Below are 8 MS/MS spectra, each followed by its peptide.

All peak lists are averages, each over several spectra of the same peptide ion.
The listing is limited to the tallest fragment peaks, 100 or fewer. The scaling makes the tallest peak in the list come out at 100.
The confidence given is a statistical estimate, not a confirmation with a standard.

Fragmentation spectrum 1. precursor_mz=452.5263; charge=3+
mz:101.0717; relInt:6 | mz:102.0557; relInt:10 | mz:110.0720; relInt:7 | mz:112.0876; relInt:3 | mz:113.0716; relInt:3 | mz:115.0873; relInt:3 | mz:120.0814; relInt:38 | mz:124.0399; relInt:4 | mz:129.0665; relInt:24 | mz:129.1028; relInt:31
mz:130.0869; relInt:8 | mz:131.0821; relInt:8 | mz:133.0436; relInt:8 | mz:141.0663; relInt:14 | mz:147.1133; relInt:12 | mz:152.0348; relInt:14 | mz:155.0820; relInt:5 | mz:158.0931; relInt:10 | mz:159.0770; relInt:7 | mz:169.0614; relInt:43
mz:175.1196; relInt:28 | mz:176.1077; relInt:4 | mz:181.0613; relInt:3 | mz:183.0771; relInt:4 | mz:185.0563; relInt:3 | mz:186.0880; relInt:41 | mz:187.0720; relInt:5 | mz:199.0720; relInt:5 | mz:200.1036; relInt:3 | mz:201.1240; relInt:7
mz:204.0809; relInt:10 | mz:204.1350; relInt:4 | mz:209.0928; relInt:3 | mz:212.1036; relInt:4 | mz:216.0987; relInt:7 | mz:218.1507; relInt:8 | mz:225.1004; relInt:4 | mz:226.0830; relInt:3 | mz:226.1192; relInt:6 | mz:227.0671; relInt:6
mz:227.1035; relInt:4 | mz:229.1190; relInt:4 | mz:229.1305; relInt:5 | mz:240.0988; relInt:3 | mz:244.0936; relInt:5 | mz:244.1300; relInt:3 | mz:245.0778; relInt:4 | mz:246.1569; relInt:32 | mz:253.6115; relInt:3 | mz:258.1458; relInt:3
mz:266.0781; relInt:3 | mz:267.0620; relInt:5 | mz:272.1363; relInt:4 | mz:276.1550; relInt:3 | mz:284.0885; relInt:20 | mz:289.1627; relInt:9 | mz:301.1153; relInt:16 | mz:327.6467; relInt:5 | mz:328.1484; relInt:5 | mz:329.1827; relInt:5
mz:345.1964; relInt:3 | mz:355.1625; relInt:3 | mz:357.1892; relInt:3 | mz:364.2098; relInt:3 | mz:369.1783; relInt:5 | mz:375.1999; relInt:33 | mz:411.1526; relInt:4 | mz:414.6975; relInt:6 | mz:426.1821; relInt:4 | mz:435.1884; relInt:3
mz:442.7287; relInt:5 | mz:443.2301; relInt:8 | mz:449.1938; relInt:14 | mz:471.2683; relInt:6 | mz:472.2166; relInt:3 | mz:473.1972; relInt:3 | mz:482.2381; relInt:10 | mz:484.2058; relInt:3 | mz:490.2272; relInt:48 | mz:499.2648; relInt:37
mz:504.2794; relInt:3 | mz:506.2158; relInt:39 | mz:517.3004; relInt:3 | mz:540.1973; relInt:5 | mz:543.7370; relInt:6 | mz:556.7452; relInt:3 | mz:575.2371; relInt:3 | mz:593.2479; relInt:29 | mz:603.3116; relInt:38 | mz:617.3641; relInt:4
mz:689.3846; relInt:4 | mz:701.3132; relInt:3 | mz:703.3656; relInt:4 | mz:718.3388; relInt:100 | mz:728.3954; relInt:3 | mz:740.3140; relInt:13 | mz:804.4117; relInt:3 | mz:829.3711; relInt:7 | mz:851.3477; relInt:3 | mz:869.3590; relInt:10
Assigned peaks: 102.0557: immonium E, 112.0876: immonium R-NH3, 120.0814: immonium F, 133.0436: immonium C(cam), 158.0931: y1-NH3, 175.1196: y1, 216.0987: a2, 225.1004: y3++, 226.0830: b2-H2O, 227.0671: b2-NH3, 244.0936: b2, 253.6115: y4++, 272.1363: y2-NH3, 289.1627: y2, 426.1821: y7-H2O++, 435.1884: y7++, 449.1938: y3, 490.2272: y8-H2O++, 506.2158: y4, 556.7452: y9++, 575.2371: y5-H2O, 593.2479: y5, 740.3140: y6, 851.3477: y7-H2O, 869.3590: y7
Best match: NEDKEFSGC[Carbamidomethyl]NR, 99%

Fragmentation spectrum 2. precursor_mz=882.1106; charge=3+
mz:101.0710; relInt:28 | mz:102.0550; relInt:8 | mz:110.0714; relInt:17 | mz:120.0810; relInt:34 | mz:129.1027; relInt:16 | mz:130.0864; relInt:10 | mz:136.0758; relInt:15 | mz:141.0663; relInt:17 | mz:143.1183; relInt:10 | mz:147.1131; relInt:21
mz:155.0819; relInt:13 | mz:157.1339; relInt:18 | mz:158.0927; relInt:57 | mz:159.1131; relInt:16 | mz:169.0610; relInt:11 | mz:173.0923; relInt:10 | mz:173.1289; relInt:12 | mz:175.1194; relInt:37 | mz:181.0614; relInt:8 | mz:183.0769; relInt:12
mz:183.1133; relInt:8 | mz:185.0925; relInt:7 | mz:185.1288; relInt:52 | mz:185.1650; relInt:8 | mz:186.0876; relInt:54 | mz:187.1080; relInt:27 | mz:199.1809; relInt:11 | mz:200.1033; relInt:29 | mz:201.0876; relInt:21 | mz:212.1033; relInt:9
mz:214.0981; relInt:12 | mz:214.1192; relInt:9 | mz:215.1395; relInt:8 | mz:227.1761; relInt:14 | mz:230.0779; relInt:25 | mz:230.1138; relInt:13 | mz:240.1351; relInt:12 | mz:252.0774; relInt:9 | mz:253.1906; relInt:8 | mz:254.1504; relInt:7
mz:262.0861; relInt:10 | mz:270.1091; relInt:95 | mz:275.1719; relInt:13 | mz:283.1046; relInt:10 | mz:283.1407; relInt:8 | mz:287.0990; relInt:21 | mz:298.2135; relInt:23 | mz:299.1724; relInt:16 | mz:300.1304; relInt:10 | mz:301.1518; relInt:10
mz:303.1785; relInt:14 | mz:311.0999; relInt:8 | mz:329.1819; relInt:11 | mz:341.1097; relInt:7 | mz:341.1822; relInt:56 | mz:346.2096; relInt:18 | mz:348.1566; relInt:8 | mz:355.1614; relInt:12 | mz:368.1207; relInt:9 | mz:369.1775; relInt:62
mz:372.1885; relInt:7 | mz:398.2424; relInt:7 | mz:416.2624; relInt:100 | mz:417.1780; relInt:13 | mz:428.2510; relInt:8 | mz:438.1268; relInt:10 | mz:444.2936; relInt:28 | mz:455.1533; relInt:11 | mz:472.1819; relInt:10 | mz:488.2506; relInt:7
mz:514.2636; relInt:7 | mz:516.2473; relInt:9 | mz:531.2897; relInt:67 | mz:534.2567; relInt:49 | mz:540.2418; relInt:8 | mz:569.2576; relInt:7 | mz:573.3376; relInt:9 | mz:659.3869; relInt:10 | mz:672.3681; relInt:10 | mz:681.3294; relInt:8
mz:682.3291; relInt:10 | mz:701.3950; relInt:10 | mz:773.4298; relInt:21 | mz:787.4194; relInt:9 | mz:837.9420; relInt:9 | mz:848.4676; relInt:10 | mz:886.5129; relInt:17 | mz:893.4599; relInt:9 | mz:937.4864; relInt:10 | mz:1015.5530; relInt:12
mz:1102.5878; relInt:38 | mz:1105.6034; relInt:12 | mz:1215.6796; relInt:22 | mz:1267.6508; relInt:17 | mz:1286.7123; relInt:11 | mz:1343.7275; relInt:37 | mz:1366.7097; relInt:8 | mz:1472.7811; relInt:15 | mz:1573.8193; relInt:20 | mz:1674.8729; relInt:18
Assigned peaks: 101.0710: immonium Q, 102.0550: immonium E, 158.0927: a2, 169.0610: b2-NH3, 175.1194: y1, 186.0876: b2, 283.1046: b3-NH3, 283.1407: int. AQT-H2O, 287.0990: int. NDG, 299.1724: int. VAQ, 300.1304: b3, 301.1518: int. AQT, 303.1785: y2, 329.1819: int. GALS, 416.2624: y3, 455.1533: b5-NH3, 472.1819: b5, 514.2636: y4-NH3, 531.2897: y4, 659.3869: y5, 672.3681: y12++, 773.4298: y6, 787.4194: y14++, 837.9420: y15++, 886.5129: y7, 893.4599: y16-NH3++, 937.4864: y17++, 1015.5530: y8, 1102.5878: y9, 1215.6796: y10, 1286.7123: y11, 1343.7275: y12, 1472.7811: y13, 1573.8193: y14, 1674.8729: y15
Best match: NANDGISVAQTTEGALSEINKN[Deamidated]LQR, 99%

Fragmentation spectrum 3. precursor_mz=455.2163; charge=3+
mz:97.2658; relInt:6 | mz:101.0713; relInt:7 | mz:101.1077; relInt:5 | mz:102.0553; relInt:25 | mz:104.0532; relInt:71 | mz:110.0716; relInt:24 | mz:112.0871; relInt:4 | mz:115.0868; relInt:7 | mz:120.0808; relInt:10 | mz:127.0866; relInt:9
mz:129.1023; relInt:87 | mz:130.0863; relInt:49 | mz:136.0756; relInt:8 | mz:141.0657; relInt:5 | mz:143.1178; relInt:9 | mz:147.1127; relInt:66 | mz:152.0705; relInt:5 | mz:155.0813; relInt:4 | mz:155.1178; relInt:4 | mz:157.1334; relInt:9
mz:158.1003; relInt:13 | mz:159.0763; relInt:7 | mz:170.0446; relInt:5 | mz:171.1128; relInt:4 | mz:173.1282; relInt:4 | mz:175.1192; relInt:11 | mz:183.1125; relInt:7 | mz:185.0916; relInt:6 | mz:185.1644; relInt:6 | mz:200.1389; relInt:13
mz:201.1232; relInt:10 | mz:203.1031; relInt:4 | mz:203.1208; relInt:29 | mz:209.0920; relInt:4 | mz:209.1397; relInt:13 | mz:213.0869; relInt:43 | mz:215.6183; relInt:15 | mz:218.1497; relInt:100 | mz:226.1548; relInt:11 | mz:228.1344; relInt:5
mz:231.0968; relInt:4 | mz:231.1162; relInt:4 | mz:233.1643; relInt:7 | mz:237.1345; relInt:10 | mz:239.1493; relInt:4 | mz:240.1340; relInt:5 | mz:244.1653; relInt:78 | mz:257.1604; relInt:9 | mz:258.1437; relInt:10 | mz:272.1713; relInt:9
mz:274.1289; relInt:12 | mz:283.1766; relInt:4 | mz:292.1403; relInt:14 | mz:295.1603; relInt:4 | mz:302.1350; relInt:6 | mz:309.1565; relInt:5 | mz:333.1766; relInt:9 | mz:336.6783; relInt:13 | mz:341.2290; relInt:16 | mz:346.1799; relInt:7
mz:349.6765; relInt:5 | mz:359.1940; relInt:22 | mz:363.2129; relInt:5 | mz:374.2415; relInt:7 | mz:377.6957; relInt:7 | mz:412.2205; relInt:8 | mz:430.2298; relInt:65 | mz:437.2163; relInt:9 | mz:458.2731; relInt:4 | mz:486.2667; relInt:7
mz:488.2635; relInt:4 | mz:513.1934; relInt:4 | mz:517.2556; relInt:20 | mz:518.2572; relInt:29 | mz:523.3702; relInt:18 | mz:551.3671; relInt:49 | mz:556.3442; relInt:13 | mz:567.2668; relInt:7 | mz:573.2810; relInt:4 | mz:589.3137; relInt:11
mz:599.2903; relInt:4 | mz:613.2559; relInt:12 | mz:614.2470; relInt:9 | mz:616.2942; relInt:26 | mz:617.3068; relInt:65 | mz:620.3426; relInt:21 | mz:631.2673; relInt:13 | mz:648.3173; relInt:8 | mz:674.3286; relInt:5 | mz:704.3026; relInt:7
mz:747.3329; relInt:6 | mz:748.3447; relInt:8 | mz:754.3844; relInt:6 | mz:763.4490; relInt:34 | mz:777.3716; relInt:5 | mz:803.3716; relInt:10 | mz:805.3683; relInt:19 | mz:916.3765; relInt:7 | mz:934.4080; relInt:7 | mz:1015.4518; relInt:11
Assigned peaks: 101.1077: immonium K, 102.0553: immonium E, 104.0532: immonium M, 112.0871: immonium R-NH3, 129.1023: y1-H2O, 130.0863: y1-NH3, 147.1127: y1, 200.1389: y2-H2O, 201.1232: y2-NH3, 203.1208: a2, 215.6183: y4++, 218.1497: y2, 231.1162: b2, 309.1565: b5++, 333.1766: y3, 412.2205: y4-H2O, 430.2298: y4, 486.2667: int. VRTE, 488.2635: b4, 567.2668: y10++, 589.3137: a5, 599.2903: b5-H2O, 616.2942: y6, 617.3068: b5, 747.3329: y7, 748.3447: b6, 777.3716: a7, 805.3683: b7, 934.4080: b8
Best match: MVRTEMGEPDAK, 99%

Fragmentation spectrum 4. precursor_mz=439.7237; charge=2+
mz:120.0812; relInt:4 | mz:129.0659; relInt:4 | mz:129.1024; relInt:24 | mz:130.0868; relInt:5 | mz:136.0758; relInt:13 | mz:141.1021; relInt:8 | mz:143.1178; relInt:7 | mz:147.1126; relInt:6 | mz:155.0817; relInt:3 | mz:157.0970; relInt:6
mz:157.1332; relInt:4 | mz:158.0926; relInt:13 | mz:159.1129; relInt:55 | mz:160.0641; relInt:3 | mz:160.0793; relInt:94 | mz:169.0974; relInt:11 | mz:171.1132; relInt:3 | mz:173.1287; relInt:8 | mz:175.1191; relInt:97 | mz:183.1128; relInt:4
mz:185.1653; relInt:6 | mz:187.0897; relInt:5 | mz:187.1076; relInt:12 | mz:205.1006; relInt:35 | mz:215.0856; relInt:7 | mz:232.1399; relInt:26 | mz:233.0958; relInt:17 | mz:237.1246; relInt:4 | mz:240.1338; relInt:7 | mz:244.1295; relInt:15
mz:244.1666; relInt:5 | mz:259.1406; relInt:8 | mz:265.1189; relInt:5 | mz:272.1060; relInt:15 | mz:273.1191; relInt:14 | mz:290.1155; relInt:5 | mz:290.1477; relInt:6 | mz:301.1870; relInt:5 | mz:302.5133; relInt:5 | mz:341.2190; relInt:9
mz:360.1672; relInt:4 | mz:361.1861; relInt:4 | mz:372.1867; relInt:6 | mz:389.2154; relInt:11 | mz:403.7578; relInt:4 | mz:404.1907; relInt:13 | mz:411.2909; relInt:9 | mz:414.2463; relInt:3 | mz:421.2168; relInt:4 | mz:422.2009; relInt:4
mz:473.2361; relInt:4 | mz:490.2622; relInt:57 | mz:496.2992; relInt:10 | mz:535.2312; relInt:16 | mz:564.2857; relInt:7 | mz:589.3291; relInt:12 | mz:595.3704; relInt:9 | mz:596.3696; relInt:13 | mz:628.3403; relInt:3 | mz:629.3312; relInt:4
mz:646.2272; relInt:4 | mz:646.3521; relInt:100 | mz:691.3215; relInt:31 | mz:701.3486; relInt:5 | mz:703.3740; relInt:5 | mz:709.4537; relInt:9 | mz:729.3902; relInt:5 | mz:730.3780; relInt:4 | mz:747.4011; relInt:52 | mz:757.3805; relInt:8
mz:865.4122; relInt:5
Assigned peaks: 129.1024: int. GV-CO, 157.0970: int. GV, 158.0926: y1-NH3, 175.1191: y1, 205.1006: a2, 215.0856: b2-H2O, 233.0958: b2, 237.1246: y4-NH3++, 272.1060: b3-H2O, 273.1191: y2-NH3, 290.1155: b3, 290.1477: y2, 372.1867: y3-NH3, 389.2154: y3, 473.2361: y4-NH3, 490.2622: y4, 589.3291: y5, 628.3403: y6-H2O, 629.3312: y6-NH3, 646.3521: y6, 729.3902: y7-H2O, 730.3780: y7-NH3, 747.4011: y7
Best match: MTGVTVDR, 99%

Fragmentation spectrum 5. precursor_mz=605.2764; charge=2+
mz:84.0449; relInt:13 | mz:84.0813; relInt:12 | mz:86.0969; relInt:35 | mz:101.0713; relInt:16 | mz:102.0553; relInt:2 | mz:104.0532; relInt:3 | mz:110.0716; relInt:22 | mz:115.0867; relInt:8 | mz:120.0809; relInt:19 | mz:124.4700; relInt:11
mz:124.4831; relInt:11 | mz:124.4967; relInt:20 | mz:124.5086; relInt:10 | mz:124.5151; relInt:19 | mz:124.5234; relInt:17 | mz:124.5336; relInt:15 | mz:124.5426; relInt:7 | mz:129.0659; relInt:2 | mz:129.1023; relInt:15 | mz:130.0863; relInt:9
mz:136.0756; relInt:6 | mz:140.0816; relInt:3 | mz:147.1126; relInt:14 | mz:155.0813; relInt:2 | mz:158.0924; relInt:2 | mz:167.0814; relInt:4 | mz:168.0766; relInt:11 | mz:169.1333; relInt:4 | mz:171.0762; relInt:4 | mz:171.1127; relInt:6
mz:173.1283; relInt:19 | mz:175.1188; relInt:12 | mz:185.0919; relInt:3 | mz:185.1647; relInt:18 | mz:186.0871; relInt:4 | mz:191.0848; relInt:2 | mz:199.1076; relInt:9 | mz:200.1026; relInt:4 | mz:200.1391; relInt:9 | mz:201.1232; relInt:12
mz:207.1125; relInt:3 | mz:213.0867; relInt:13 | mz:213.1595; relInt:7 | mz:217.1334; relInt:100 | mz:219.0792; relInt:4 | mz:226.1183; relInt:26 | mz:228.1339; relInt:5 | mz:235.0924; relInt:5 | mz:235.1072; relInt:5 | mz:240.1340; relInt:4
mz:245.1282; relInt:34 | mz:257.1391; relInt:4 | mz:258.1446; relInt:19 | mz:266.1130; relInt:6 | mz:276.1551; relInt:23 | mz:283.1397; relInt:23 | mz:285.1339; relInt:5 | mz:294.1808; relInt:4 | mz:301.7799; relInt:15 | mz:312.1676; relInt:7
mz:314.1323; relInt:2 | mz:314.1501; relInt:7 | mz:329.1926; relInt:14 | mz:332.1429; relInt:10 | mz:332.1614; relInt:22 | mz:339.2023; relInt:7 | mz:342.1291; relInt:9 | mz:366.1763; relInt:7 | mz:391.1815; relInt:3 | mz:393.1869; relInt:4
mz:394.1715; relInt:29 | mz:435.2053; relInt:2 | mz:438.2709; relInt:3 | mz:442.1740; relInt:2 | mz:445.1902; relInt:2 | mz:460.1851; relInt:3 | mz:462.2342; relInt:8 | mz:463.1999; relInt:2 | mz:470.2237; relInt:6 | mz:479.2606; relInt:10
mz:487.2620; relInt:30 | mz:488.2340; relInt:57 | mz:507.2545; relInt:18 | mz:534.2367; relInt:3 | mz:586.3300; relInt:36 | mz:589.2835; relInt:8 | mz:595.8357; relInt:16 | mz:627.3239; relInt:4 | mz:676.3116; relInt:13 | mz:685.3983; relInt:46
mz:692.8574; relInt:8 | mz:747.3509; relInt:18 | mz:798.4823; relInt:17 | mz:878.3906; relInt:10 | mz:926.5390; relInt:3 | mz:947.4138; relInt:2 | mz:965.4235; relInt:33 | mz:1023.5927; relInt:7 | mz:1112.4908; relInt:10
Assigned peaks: 84.0449: immonium E-H2O, 84.0813: immonium K-NH3, 102.0553: immonium E, 104.0532: immonium M, 120.0809: immonium F, 129.1023: y1-H2O, 130.0863: y1-NH3, 147.1126: y1, 217.1334: a2, 245.1282: b2, 258.1446: y2-H2O, 276.1551: y2, 314.1323: int. TPD, 314.1501: b3-H2O, 332.1614: b3, 342.1291: int. PDE, 391.1815: y3, 435.2053: a4, 445.1902: b4-H2O, 463.1999: b4, 470.2237: y4-H2O, 488.2340: y4, 534.2367: b5, 589.2835: y5, 676.3116: y6, 747.3509: y7, 878.3906: y8, 947.4138: y9-H2O, 965.4235: y9, 1112.4908: y10
Best match: PFSMASTPDEK, 99%

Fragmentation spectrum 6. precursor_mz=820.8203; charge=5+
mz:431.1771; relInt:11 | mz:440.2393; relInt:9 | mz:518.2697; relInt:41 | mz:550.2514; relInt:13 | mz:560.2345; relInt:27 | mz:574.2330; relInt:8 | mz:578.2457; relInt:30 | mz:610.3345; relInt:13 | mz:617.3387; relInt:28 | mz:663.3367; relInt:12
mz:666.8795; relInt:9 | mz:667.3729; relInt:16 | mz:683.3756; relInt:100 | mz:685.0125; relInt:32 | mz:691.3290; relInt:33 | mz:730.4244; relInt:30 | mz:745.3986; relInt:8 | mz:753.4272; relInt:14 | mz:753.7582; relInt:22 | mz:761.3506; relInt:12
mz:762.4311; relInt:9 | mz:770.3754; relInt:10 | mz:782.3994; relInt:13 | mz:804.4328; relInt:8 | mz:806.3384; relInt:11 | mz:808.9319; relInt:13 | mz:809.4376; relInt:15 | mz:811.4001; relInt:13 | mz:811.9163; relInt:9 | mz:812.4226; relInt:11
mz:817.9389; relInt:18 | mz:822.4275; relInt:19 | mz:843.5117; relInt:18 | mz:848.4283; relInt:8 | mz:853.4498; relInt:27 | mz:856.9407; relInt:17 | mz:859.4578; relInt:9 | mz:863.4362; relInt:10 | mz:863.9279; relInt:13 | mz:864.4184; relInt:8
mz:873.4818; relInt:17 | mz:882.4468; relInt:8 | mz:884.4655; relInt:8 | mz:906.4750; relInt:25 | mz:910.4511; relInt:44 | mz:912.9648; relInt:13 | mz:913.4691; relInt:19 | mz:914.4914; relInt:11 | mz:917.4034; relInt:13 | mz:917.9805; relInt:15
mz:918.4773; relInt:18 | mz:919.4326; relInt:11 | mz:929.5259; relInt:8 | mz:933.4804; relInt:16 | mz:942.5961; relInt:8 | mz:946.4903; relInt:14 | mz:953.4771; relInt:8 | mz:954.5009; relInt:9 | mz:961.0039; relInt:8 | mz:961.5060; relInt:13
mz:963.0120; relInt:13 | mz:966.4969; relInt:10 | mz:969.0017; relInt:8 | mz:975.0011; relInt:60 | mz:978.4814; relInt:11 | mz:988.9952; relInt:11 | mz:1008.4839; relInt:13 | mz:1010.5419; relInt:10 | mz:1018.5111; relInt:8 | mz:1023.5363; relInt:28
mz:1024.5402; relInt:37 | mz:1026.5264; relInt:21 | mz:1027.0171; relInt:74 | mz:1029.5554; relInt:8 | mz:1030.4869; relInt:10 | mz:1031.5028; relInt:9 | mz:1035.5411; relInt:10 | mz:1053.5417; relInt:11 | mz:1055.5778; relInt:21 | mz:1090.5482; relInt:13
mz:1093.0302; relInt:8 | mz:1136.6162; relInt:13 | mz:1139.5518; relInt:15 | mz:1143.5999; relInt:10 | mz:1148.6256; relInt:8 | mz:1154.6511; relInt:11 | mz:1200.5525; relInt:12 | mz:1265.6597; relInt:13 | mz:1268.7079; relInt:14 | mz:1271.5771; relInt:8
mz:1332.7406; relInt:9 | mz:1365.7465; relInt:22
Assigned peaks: 440.2393: y4, 518.2697: b9++, 574.2330: int. PMVMD, 610.3345: b11++, 666.8795: b12++, 667.3729: y6, 685.0125: y19+++, 745.3986: b14-NH3++, 782.3994: y7, 808.9319: b15-H2O++, 809.4376: b15-NH3++, 817.9389: b15++, 863.4362: y16++, 863.9279: y16++ iso1, 864.4184: y16++ iso2, 910.4511: y9, 912.9648: y17++, 913.4691: y17++ iso1, 917.9805: b17++, 918.4773: b17++ iso1, 946.4903: b18++, 966.4969: b19-NH3++, 975.0011: b19++, 978.4814: y18++, 1018.5111: b9-NH3, 1023.5363: y10, 1024.5402: b20++, 1026.5264: b29+++, 1027.0171: y19++, 1035.5411: b9, 1136.6162: y11, 1148.6256: b10, 1265.6597: y12, 1332.7406: b12
Best match: MTLGIRPEHIALSSQAEGGVPMVMDTLEILGADNLAHGR, 99%

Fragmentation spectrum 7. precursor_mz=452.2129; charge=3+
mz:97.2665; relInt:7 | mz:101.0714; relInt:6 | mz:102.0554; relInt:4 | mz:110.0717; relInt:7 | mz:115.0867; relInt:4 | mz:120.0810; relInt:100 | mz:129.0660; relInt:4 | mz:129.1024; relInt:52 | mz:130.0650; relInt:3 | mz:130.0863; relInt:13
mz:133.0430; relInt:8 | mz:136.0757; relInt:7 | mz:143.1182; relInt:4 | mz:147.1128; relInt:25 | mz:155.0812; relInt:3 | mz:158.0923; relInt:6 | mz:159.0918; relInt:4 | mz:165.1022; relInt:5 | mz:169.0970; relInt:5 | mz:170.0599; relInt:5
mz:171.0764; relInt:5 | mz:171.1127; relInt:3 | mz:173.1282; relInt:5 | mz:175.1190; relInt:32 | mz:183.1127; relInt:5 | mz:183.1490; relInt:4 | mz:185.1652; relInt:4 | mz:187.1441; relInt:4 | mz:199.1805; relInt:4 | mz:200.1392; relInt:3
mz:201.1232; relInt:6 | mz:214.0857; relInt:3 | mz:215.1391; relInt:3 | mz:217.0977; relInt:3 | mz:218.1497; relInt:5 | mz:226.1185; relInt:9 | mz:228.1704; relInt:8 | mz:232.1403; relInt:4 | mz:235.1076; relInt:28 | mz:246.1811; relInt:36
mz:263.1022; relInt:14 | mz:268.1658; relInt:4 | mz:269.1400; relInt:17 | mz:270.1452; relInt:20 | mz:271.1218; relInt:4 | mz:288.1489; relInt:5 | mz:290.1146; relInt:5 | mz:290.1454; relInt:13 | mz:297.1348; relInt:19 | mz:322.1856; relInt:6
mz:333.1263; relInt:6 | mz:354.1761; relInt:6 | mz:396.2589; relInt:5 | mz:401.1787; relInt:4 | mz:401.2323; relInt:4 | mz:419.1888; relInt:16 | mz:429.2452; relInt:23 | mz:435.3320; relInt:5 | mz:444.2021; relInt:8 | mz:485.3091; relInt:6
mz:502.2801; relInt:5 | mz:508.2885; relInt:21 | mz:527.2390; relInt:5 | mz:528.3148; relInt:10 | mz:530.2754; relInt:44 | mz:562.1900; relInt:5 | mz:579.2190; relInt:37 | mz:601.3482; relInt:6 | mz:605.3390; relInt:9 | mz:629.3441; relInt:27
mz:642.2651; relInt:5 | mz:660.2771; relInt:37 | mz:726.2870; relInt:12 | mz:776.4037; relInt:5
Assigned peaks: 102.0554: immonium E, 120.0810: immonium F, 133.0430: immonium C(cam), 158.0923: y1-NH3, 175.1190: y1, 271.1218: b2-NH3, 288.1489: b2, 290.1146: y4++, 290.1454: y2, 401.1787: y3-H2O, 401.2323: b3, 419.1888: y3, 502.2801: a4, 530.2754: b4, 562.1900: y4-NH3, 579.2190: y4, 601.3482: a5, 629.3441: b5, 726.2870: y5
Best match: MRLEVFC[Carbamidomethyl]EDR, 99%

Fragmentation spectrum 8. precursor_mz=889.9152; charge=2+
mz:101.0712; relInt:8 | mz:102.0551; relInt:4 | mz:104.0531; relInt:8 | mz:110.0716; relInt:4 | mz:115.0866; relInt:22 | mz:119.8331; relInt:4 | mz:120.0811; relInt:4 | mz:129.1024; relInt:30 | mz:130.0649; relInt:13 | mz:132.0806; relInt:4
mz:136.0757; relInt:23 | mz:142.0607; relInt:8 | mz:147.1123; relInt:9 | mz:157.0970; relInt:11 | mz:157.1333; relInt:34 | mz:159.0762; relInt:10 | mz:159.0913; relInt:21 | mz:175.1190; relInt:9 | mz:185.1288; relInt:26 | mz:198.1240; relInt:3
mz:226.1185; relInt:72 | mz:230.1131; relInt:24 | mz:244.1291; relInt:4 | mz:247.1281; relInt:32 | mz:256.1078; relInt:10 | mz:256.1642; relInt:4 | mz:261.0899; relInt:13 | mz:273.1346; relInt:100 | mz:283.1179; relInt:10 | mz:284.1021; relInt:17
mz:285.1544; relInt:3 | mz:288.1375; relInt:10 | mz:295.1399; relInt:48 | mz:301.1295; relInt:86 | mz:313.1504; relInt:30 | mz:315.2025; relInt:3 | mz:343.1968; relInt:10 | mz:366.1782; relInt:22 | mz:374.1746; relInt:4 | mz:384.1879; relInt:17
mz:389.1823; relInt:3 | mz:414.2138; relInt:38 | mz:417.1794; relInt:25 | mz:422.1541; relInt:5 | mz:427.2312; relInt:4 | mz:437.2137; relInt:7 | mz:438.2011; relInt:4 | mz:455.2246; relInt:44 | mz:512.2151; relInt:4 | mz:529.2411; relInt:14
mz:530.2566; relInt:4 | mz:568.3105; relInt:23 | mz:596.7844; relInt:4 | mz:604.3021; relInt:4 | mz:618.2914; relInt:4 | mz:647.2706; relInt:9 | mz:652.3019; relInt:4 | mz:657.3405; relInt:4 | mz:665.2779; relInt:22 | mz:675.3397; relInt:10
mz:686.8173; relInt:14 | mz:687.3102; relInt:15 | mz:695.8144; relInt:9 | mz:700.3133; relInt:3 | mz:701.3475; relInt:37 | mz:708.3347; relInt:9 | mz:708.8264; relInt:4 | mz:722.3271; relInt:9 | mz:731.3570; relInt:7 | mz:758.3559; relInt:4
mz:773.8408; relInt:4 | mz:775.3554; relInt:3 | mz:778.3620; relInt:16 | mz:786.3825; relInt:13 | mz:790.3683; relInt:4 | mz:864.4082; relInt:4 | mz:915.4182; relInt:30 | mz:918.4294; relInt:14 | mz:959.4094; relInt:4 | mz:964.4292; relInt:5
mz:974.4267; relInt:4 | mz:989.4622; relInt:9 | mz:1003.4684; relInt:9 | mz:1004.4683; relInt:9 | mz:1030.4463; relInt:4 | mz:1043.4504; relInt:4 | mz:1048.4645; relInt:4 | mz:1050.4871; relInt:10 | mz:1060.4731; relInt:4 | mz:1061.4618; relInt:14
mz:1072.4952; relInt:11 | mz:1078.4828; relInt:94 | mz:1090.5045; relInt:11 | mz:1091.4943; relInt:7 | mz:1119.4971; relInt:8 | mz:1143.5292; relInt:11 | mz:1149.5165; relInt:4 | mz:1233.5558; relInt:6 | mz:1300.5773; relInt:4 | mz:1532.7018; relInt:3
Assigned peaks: 101.0712: immonium Q, 102.0551: immonium E, 136.0757: immonium Y, 157.1333: int. AI-CO, 159.0762: int. SA, 159.0913: immonium W, 185.1288: int. AI, 198.1240: int. PQ-CO, 226.1185: int. PQ, 230.1131: int. SAA, 244.1291: int. DK, 247.1281: y2, 256.1642: int. AAI, 273.1346: a2, 283.1179: b2-H2O, 284.1021: b2-NH3, 295.1399: int. PQS-H2O, 301.1295: b2, 313.1504: int. PQS, 343.1968: int. SAAI, 384.1879: int. PQSA, 389.1823: int. YPQ, 414.2138: b3, 422.1541: int. EEY, 455.2246: int. PQSAA, 512.2151: b4-NH3, 529.2411: b4, 568.3105: int. PQSAAI, 604.3021: y6, 652.3019: b10++, 657.3405: b5, 686.8173: b11-H2O++, 687.3102: b11-NH3++, 695.8144: b11++, 701.3475: y7, 722.3271: b12-H2O++, 786.3825: b6, 864.4082: y8, 915.4182: b7, 1050.4871: a8, 1060.4731: b8-H2O, 1061.4618: b8-NH3, 1078.4828: b8, 1233.5558: y11-NH3, 1532.7018: b13
Best match: NWIDKEEYPQSAAID, 99%

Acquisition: Sample organism: Escherichia coli. Method used for fragmentation: HCD.